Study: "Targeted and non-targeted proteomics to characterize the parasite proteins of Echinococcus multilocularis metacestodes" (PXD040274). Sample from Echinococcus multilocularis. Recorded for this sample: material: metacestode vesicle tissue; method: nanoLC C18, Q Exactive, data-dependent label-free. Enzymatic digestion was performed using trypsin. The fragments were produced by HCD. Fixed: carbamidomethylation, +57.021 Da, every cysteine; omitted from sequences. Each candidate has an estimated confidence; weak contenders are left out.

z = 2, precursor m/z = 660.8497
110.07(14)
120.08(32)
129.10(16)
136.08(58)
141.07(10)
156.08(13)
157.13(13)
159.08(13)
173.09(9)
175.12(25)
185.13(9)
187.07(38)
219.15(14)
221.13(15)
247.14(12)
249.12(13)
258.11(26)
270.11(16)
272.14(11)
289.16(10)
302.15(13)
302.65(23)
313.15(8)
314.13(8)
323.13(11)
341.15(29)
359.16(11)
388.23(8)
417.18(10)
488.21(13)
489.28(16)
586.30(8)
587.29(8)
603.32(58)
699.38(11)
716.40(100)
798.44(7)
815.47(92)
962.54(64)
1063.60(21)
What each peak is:
y1 +R 175.12
y2 +N 289.16
y3 +V 388.23
y4 +T 489.28
y5 +N 603.32
y6 +L 716.40
y7 +V 815.47
y8 +F 962.54
y9 +T 1063.60
b2 +AD 187.07
b3 +A 258.11
b4 +T 359.16
y2-NH3 272.14
y5-NH3 586.30
y6-NH3 699.38
y7-NH3 798.44
b4-H2O 341.15
b5-H2O 488.21
b6-H2O 587.29
a2 159.08
int. AT 173.09
int. FV-CO 219.15
int. TF-CO 221.13
int. FV 247.14
int. TF 249.12
imm F 120.08
Rank 1: ADATFVLNTVNR
Certainty: 99%
Modified residues: none
Molecular formula: C57H93N17O19
Bond coverage: 10 of 11
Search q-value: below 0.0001
Neutral mass: 1319.685 Da
Order not shown by the fragments: A1-D2